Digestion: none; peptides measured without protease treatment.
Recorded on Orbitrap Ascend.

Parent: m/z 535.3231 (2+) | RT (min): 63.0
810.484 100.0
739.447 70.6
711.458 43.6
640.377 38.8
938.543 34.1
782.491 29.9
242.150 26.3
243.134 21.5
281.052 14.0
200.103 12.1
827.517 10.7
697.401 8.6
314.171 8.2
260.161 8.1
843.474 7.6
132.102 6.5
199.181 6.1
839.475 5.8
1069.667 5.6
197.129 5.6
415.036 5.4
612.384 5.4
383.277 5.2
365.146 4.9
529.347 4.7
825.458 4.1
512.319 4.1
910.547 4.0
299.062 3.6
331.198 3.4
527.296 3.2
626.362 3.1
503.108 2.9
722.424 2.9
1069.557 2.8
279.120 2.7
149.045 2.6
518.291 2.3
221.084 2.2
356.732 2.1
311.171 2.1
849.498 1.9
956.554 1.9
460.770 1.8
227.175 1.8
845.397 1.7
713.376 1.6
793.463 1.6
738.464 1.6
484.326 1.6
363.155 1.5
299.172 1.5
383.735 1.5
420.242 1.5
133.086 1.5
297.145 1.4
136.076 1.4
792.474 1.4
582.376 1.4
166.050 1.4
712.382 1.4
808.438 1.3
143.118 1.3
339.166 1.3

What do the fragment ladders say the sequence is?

Precursor neutral mass is 1068.632 Da (m/z 535.3231, charge state 2+).

y series (read from the C-terminus; start 19.018, water plus a proton):
y1 132.102: +113.084 = L/I
y2 260.161: +128.059 = Q
y3 331.198: +71.037 = A
y? 843.474: +512.276 = an unresolved gap
y? 956.554: +113.080 = L/I
From the last y ion to the whole peptide (MH+): 113.08 = L/I

b series read N-terminus first; origin at a proton (1.007):
b2 227.175: +226.168 = possibly L/I + L/I
b3 383.277: +156.102 = R
b4 512.319: +129.042 = E
b5 640.377: +128.058 = Q
b6 739.447: +99.070 = V
b7 810.484: +71.037 = A
b8 938.543: +128.059 = Q
Interval from the last b ion to the full peptide (MH+ less H2O): 113.09 = L/I

Matched peptide: LLREQVAQL. Calculated mass: 1068.629 Da. The mass differences alone cannot distinguish L from I.

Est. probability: 99%
Ions assigned: 132.10 y1 | 199.18 a2 | 200.10 internal AQ | 227.18 b2 | 242.15 y2-18 | 243.13 y2-17 | 260.16 y2 | 299.17 internal QVA | 314.17 y3-17 | 331.20 y3 | 383.28 b3 | 460.77 b8-18^2 | 484.33 a4 | 512.32 b4 | 527.30 internal LREQ | 612.38 a5 | 640.38 b5 | 722.42 b6-17 | 739.45 b6 | 782.49 a7 | 792.47 b7-18 | 793.46 b7-17 | 810.48 b7 | 825.46 y7-18 | 843.47 y7 | 910.55 a8 | 938.54 b8 | 956.55 y8